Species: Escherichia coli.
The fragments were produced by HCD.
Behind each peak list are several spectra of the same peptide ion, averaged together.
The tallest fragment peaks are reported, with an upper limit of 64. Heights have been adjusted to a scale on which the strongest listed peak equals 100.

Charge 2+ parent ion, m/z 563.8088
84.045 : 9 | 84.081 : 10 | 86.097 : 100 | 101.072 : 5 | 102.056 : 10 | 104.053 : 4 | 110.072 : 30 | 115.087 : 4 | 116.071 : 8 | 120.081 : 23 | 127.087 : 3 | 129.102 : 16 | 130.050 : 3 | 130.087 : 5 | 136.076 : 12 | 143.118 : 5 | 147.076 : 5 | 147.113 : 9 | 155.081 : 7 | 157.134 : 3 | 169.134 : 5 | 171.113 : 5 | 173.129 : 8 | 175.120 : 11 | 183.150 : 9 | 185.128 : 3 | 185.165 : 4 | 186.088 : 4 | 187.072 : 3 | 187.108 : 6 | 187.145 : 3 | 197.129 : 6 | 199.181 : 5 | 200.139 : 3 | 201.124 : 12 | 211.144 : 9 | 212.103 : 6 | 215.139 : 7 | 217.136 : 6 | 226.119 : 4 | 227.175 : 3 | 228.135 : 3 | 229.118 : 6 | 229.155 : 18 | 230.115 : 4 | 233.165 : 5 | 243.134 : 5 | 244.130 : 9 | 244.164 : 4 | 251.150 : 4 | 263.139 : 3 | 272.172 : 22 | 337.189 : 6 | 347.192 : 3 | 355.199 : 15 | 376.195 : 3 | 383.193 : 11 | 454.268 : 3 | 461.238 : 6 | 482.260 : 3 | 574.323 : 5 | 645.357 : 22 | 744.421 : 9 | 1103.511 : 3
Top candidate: Q[Gln->pyro-Glu]GTLVAINAEK (0.99)
Calculated mass: 1125.6030 Da; Intensity explained: 42%; Protein's organism: Escherichia coli
Fragment assignments: y1 147.11 | y3 347.19 | y4 461.24 | y5 574.32 | y6 645.36 | y7 744.42 | b4 383.19 | b5 482.26 | y1-H2O 129.10 | y1-NH3 130.09 | a1 84.05 | a4 355.20 | a5 454.27 | immonium K-NH3 84.08 | immonium L/I 86.10 | immonium E 102.06